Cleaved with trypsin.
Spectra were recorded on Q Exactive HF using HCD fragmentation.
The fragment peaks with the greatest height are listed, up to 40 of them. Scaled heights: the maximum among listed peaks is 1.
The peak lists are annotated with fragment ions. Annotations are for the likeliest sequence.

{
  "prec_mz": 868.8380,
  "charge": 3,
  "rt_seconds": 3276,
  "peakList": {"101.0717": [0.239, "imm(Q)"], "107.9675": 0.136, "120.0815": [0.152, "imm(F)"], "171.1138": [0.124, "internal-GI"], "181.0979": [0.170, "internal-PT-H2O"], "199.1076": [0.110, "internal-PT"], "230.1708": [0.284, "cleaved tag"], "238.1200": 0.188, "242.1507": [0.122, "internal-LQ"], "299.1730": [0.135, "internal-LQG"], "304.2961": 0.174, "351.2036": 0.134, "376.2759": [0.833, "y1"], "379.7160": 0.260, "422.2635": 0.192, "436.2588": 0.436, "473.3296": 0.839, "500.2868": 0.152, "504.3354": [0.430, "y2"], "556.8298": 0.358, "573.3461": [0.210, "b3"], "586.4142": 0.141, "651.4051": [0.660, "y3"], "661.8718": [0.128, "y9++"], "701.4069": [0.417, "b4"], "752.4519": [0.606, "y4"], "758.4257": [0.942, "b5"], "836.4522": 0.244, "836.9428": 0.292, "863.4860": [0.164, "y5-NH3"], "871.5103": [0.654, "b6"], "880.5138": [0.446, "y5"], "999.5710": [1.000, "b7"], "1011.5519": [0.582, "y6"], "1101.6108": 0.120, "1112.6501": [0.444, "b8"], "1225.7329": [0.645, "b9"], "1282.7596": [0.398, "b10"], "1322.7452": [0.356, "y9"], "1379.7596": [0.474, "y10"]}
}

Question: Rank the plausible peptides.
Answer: [TMT6plex]-ETLQGIQILGPTLMQTFQK[TMT6plex]
Match confidence: confident, 99%

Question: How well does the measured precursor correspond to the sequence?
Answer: Using the theoretical m/z of 868.8327, one obtains an error of +6.1 ppm.

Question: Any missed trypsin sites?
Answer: No missed cleavages.

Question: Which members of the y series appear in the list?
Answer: y1, y2, y3, y4, y5, y6, y9 and y10.